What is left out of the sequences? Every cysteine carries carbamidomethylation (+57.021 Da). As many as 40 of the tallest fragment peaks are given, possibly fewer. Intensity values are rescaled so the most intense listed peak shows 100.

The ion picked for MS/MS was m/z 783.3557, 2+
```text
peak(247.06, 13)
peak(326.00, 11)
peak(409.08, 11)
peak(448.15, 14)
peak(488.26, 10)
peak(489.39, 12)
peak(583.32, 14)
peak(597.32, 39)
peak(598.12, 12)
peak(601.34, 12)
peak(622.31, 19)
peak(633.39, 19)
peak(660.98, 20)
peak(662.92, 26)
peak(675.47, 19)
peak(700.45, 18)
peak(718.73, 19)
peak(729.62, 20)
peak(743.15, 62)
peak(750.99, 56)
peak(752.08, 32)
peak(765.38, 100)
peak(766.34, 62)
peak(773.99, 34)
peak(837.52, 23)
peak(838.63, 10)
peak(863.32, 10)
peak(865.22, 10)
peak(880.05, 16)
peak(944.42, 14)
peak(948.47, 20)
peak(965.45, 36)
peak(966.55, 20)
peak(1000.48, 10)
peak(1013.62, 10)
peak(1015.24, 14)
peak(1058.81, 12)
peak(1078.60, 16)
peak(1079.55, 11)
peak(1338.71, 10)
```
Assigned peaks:
  448.15 y4
  622.31 y6 +SS
  837.52 y8 +NT
  965.45 y9 +Q
  1078.60 y10 +L
  488.26 b5
  601.34 b6 +L
  944.42 b9 +QNT
  948.47 y9-NH3
  326.00 b3-H2O
  1013.62 b10-H2O
  583.32 b6-H2O or y11 2+
  773.99 precursor-H2O 2+
  838.63 y8 iso1
  966.55 y9 iso1
  1079.55 y10 iso1
Call: [+26.0157]-TTDGSLQNTSSEGSR
Certainty: 0.35
Close rivals: nothing close
Precursor neutral mass: 1564.697 Da

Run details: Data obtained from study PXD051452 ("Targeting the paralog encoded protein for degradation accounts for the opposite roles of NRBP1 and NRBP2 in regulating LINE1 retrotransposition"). The biological source of the sample is Homo sapiens. Experimental condition: strain: MCF-7; material: cells; extract: immunoprecipitate, in-gel trypsin digest. The peptides come from proteins digested with trypsin. Fragment tolerance: 0.5 m/z.